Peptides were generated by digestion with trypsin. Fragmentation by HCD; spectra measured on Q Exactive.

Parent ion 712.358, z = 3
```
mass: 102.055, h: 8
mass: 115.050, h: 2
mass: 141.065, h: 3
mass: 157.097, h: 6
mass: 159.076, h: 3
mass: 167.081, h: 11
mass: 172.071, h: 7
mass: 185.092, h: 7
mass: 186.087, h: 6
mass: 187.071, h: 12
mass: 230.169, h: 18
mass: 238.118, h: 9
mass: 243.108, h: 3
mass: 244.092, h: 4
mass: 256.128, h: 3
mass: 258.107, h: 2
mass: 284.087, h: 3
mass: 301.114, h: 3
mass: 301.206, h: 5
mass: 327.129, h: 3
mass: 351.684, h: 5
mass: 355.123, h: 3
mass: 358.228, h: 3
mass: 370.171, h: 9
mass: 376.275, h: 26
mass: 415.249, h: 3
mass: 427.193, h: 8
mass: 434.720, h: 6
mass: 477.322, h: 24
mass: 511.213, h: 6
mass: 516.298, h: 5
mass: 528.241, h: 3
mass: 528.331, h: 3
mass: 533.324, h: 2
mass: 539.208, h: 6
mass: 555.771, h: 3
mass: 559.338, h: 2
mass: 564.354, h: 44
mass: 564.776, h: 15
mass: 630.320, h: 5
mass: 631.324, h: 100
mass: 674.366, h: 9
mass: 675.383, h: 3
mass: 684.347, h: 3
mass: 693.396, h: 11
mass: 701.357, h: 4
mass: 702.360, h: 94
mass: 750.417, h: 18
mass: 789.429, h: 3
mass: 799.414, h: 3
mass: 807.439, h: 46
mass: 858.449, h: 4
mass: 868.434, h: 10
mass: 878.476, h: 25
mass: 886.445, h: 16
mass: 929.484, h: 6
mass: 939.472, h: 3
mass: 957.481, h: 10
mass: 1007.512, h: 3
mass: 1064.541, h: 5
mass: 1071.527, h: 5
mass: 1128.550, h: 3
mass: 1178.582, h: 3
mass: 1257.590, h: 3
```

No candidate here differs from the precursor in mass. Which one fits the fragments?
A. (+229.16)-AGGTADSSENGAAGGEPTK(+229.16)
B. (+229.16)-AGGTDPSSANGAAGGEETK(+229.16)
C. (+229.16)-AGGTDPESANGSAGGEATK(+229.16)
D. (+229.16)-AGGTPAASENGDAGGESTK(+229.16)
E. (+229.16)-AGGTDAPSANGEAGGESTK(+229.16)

E fits best. Ion types: b and y; matched: 8 for A, 7 for B, 7 for C, 12 for D and 22 for E.

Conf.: 0.99
Peak labels: 376.275 -> y1 | 477.322 -> y2 | 564.354 -> y3 | 693.396 -> y4 | 750.417 -> y5 | 807.439 -> y6 | 878.476 -> y7 | 1007.512 -> y8 | 1064.541 -> y9 | 1178.582 -> y10 | 301.206 -> b1 | 358.228 -> b2 | 415.249 -> b3 | 516.298 -> b4 | 631.324 -> b5 | 702.360 -> b6 | 799.414 -> b7 | 886.445 -> b8 | 957.481 -> b9 | 1071.527 -> b10 | 1128.550 -> b11 | 1257.590 -> b12 | 675.383 -> y4-H2O | 789.429 -> y6-H2O | 684.347 -> b6-H2O | 868.434 -> b8-H2O | 939.472 -> b9-H2O | 674.366 -> a6 | 858.449 -> a8 | 929.484 -> a9 | 115.050 -> int GG | 141.065 -> int GT-H2O | 157.097 -> int PS-CO | 159.076 -> int GT | 167.081 -> int PS-H2O | 172.071 -> int NG | 185.092 -> int PS | 186.087 -> int AN | 187.071 -> int DA | 238.118 -> int APS-H2O | 243.108 -> int ANG | 244.092 -> int GGE | 256.128 -> int APS | 258.107 -> int GEA | 301.114 -> int NGE | 370.171 -> int PSAN | 427.193 -> int PSANG | 102.055 -> E immonium | 230.169 -> tag ion